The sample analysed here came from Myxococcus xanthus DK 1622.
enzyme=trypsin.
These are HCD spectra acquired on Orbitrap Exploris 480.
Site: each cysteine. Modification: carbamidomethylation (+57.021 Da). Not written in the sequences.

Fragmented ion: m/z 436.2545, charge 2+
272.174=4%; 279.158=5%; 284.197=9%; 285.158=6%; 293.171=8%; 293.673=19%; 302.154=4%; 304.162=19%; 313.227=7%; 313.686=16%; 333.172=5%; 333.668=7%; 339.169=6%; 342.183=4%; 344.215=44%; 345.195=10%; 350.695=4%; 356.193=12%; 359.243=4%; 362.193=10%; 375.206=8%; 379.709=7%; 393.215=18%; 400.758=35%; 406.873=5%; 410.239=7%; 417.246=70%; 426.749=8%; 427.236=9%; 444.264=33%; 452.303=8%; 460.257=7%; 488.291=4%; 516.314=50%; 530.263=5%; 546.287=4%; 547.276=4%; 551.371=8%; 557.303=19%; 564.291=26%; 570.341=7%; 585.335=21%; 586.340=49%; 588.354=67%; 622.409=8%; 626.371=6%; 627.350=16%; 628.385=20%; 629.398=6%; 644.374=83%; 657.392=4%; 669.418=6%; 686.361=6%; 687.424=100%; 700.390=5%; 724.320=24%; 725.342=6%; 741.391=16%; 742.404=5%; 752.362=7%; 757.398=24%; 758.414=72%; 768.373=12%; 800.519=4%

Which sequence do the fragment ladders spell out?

The precursor ion (m/z 436.2545, charge 2+) has a neutral mass of 870.494 Da.

The y series goes from the C-terminus, and its starting value is water plus a proton (19.018):
y2 304.162: +285.144 = a gap (could be E + R, or V + W, in either order)
y3 417.246: +113.084 = L/I
y4 516.314: +99.068 = V
y5 644.374: +128.060 = Q
y6 758.414: +114.040 = N
The last y ion falls 113.09 short of MH+, which corresponds to L/I

Reading, N- to C-terminus: LNQVL[285.144] (unresolved stretches are given as masses). L = Leu or Ile.

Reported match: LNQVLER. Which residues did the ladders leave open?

285.144 Da is ER, whose residues add up to 285.144.
Peptide mass: 870.492 Da (calculated).

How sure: 99%
Peak labels:
ion	m/z
y2	304.162
y5-H2O(2+)	313.686
b3-NH3	339.169
b3	356.193
y6(2+)	379.709
y3	417.246
y4	516.314
y5-NH3	627.350
y5	644.374
y6-NH3	741.391
y6	758.414